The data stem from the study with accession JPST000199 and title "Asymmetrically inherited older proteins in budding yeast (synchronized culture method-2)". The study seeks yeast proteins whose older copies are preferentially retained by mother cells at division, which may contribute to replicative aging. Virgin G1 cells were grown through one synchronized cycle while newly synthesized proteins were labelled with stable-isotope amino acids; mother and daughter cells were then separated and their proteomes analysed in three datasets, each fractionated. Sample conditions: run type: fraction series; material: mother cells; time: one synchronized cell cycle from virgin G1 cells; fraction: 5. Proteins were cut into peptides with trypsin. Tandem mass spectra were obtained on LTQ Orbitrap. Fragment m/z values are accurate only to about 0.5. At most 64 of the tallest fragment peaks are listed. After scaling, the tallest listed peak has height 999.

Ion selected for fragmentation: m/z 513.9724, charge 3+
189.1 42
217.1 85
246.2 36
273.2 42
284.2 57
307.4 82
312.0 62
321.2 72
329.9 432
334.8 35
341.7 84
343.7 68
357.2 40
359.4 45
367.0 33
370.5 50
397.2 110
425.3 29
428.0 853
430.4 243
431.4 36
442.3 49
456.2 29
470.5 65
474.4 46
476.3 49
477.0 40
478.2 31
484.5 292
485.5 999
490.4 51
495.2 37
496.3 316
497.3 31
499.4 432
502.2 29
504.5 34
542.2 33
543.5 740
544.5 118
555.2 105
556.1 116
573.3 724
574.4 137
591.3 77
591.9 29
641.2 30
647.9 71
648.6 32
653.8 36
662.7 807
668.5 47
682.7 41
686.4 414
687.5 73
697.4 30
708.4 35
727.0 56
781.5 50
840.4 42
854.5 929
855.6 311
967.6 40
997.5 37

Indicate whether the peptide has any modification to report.
No modification to report.

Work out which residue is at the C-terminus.
K, that is, lysine.

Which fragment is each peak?
  246.2 y2
  474.4 y4
  573.3 y5
  476.3 y9^2
  217.1 b4^2
  967.6 b9
  484.5 b9^2
  697.4 b13^2
  428.0 y8^2 or b8^2
  686.4 y6 or b6
  854.5 y8 or b8
  574.4 y5 13C

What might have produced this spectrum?
* VFVSRPAPIVMPVK (prob. 90%)

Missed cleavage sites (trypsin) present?
Zero missed sites.

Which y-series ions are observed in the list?
y2, y4, y5 and y9.

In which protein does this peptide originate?
Protein DSE3 (DSE3, Q08729), residues 159 to 172.

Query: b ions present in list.
b4, b9 and b13.